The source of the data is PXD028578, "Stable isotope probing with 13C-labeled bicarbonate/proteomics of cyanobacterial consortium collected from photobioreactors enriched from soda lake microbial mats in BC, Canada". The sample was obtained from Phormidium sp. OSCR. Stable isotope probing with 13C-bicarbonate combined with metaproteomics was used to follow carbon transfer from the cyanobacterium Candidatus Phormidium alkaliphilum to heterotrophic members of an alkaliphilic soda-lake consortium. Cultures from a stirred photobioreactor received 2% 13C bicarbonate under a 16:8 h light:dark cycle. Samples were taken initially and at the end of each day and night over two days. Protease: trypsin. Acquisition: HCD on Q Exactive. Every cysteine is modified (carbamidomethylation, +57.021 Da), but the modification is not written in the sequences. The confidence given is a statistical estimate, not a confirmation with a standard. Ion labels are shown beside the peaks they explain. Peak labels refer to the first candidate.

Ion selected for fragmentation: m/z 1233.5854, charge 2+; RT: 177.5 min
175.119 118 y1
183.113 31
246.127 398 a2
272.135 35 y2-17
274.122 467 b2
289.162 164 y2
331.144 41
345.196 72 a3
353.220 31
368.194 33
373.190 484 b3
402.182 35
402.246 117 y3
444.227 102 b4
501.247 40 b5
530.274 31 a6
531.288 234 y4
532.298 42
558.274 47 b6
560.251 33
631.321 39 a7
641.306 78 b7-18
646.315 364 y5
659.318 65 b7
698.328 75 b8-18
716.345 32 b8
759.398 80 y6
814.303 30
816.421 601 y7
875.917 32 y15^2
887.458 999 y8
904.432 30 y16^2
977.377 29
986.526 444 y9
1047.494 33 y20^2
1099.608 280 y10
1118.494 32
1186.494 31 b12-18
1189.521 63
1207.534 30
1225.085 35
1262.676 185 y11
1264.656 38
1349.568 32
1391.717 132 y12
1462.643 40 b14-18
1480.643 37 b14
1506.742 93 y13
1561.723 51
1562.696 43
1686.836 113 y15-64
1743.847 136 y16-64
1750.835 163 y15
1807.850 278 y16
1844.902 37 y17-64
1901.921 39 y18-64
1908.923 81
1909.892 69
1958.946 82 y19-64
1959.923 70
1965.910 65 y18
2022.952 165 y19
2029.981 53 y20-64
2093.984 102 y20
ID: CLVAGGTGPM(+15.99)DEYLVAGIDEINR (confidence 0.99)
Calculated mass: 2465.1567 Da; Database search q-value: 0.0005; Peptide ends: one end was not made by the enzyme; Residues the ladder does not order: C1-L2, P9-M10